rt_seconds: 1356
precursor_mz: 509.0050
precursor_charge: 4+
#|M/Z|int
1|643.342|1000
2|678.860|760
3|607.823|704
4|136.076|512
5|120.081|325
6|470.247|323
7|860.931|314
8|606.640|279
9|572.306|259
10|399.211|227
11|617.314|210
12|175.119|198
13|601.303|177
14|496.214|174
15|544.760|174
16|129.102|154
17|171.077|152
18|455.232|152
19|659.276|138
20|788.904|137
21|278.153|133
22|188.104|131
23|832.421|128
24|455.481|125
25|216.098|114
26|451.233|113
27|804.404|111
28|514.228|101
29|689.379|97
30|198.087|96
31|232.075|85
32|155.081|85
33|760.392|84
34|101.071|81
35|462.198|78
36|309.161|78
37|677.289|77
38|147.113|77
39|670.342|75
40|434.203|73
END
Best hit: QSPGSGYAAAGRAEIFASHR
P(correct): 0.99
Modified residues: none; Monoisotopic mass: 2031.9875 Da; Precursor error: +1.7 ppm; Bonds covered: 13 of 19; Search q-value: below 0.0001; Organism: Akkermansia muciniphila; Precursor neutral mass: 2031.991 Da; Residues whose order the peaks leave open: Q1-S2, G11-I15, S18-H19
Fragment matches: y12 2+ 643.34, y13 2+ 678.86, y11 2+ 607.82, Imm-Y 136.08, Imm-F 120.08, y4 470.25, y17 2+ 860.93, y18 3+ 606.64, y10 2+ 572.31, y3 399.21, y5 617.31, y1 175.12, b6-H2O 496.21, y18 4+ 455.23, b7-H2O 659.28, y15 2+ 788.90, a2 188.10, y16 2+ 832.42, y18 4+ iso1 455.48, b2 216.10, b6 514.23, b2-H2O 198.09, internal-PG 155.08, y14 2+ 760.39, a1 101.07, internal-PGSGY 462.20, y5 2+ 309.16, b7 677.29, y13-NH3 2+ 670.34

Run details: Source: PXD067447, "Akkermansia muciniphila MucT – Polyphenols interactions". The sample comes from Akkermansia muciniphila ATCC BAA-835. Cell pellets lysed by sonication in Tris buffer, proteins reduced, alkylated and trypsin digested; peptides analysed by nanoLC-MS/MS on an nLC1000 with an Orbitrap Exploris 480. The sample: strain: MucT (ATCC BAA-835); material: cells; medium: basal medium; treatment: vehicle control; time: 21 h. Proteins were proteolysed with trypsin. Instrument = Orbitrap Exploris 480; fragmentation = HCD.